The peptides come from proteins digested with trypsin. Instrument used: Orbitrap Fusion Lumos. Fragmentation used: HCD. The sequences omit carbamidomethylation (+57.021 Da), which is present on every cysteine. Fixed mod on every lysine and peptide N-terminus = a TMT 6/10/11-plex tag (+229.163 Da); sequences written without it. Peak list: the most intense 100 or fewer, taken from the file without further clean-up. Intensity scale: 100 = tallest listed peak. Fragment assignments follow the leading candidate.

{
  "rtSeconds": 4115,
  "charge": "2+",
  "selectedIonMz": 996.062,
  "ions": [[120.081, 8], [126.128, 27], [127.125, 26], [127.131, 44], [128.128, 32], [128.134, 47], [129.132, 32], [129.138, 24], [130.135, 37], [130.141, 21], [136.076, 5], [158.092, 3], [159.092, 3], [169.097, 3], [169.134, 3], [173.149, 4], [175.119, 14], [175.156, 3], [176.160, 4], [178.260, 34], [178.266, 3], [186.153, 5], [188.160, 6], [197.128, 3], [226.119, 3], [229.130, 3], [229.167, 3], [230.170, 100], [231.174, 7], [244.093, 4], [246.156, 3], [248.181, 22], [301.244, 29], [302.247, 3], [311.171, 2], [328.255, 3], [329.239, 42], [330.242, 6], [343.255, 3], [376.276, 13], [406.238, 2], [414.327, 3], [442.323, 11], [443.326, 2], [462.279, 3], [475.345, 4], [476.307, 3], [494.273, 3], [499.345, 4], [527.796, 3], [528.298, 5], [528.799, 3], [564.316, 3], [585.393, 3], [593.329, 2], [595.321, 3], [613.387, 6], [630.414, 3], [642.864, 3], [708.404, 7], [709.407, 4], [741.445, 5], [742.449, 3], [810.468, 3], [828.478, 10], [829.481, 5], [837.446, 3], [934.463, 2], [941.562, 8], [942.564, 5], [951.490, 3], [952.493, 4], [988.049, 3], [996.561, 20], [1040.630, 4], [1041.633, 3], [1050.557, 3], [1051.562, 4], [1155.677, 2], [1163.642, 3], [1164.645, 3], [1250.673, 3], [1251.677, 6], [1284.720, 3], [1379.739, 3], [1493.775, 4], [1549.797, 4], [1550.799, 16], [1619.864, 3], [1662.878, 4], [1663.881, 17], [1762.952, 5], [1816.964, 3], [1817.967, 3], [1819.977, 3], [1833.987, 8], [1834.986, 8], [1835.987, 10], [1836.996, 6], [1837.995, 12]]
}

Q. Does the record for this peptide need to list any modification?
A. No modification to report.

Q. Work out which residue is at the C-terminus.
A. Arginine, symbol R.

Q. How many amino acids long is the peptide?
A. 16 residues in total.

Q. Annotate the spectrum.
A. 175.119 (y1) | 246.156 (y2) | 494.273 (y4) | 595.321 (y5) | 708.404 (y6) | 837.446 (y7) | 951.490 (y8) | 1050.557 (y9) | 1163.642 (y10) | 1250.673 (y11) | 1549.797 (y14) | 1662.878 (y15) | 329.239 (b1) | 442.323 (b2) | 499.345 (b3) | 613.387 (b4) | 741.445 (b5) | 828.478 (b6) | 941.562 (b7) | 1040.630 (b8) | 158.092 (y1-NH3) | 229.130 (y2-NH3) | 934.463 (y8-NH3) | 810.468 (b6-H2O) | 301.244 (a1) | 414.327 (a2) | 585.393 (a4) | 120.081 (imm. F) | 230.170 (cleaved tag) | 126.128 (reporter) | 127.125 (reporter) | 127.131 (reporter) | 128.128 (reporter) | 128.134 (reporter) | 129.132 (reporter) | 129.138 (reporter) | 130.135 (reporter) | 130.141 (reporter) | 231.174 (cleaved tag isotope) | 302.247 (a1 isotope) | 330.242 (b1 isotope) | 443.326 (b2 isotope) | 709.407 (y6 isotope) | 742.449 (b5 isotope) | 829.481 (b6 isotope) | 942.564 (b7 isotope) | 952.493 (y8 isotope) | 1041.633 (b8 isotope) | 1051.562 (y9 isotope) | 1164.645 (y10 isotope)

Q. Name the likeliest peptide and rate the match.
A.
1) VIGNQSLVNELTFTAR (confidence 0.99)

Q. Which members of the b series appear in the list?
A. b1, b2, b3, b4, b5, b6, b7 and b8.

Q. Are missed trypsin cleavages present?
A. None.

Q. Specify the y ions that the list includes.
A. y1, y2, y4, y5, y6, y7, y8, y9, y10, y11, y14 and y15.

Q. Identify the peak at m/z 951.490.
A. m/z 951.490 = y8; the last 8 residues (NELTFTAR), charge 1+.